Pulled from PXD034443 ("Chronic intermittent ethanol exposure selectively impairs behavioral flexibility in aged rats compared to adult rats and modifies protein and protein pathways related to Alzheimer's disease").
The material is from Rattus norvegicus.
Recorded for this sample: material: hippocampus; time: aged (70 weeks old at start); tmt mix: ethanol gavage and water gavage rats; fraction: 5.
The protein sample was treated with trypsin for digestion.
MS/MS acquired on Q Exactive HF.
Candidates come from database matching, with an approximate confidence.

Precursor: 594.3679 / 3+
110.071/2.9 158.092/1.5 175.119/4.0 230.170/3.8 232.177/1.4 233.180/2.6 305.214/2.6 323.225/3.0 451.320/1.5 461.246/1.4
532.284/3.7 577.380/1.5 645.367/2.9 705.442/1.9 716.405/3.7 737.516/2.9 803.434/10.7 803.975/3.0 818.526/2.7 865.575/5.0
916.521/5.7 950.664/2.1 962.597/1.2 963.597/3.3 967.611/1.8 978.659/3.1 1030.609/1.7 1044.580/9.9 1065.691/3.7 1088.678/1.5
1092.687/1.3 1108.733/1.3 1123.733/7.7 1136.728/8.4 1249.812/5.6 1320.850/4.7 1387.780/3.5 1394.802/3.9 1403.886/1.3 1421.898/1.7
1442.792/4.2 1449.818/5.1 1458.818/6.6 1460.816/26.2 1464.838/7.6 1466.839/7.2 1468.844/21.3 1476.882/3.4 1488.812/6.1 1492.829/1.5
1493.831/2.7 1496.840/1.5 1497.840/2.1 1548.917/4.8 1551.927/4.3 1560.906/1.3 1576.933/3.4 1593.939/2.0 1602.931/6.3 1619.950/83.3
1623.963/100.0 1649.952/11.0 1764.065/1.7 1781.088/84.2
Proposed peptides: {"[TMTpro]-K[TMTpro]QISAIATQGR": 0.99}
Modifications: a TMTpro tag on the N-terminus and a TMTpro tag on K1 | Explained intensity: 32% | Protein: Contactin associated protein 2 (Cntnap2, A0A8I6GH02) | Location: 93-103 | Residues the ladder does not order: Q9-G10
Explained peaks:
* 158.09 = y1-NH3
* 175.12 = y1
* 305.21 = cleaved tag
* 461.25 = y4
* 532.28 = y5
* 645.37 = y6
* 716.41 = y7
* 737.52 = b1
* 803.43 = y8
* 865.58 = b2
* 916.52 = y9
* 950.66 = a3
* 978.66 = b3
* 1044.58 = y10
* 1065.69 = b4
* 1108.73 = a5
* 1136.73 = b5
* 1249.81 = b6
* 1320.85 = b7
* 1403.89 = b8-H2O
* 1421.90 = b8
* 1781.09 = p